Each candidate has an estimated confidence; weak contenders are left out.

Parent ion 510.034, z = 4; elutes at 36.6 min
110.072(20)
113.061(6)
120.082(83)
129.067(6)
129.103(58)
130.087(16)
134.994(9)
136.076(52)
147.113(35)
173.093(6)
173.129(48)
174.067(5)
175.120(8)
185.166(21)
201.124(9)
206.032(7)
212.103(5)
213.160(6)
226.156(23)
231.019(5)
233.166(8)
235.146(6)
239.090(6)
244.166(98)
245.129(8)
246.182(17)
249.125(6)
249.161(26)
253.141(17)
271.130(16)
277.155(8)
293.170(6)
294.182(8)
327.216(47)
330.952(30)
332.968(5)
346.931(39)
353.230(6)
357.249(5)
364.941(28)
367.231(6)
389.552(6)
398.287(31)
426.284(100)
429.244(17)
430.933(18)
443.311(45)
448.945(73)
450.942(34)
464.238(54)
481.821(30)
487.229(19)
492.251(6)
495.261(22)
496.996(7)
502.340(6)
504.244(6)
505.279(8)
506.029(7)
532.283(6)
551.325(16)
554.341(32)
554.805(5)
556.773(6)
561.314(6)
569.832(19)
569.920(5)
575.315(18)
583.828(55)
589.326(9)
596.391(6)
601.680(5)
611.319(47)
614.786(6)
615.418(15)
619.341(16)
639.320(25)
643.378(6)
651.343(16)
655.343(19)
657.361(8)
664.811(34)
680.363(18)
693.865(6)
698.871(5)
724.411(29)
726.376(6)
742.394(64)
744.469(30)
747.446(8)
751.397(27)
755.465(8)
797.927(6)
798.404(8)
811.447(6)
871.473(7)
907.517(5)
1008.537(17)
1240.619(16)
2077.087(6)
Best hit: RLGVQPSKYHFLFGYPK
Assignment confidence: very high, 99%
PTMs: none; Formula: C99H145N25O22; Share of listed intensity explained: 44%; Cleavages seen: 10 of 16; From protein: Melanoma-associated antigen F1 (MAGEF1, Q9HAY2); Species: Homo sapiens; Measured neutral mass: 2036.107 Da
What each peak is:
m/z 110.072: H immonium
m/z 120.082: F immonium
m/z 129.103: y_1-H2O
m/z 130.087: y_1-NH3
m/z 136.076: Y immonium
m/z 147.113: y_1
m/z 226.156: y_2-H2O
m/z 244.166: y_2
m/z 327.216: b_3
m/z 389.552: b_10+++
m/z 398.287: a_4
m/z 426.284: b_4
m/z 495.261: y_12+++
m/z 554.341: b_5
m/z 575.315: b_10-NH3++
m/z 583.828: b_10++
m/z 611.319: y_5
m/z 657.361: b_11++
m/z 693.865: y_11++
m/z 724.411: y_6
m/z 742.394: y_12++
m/z 871.473: y_7
m/z 1008.537: y_8

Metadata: Organism: Homo sapiens. Protease: trypsin. Fragmentation = HCD.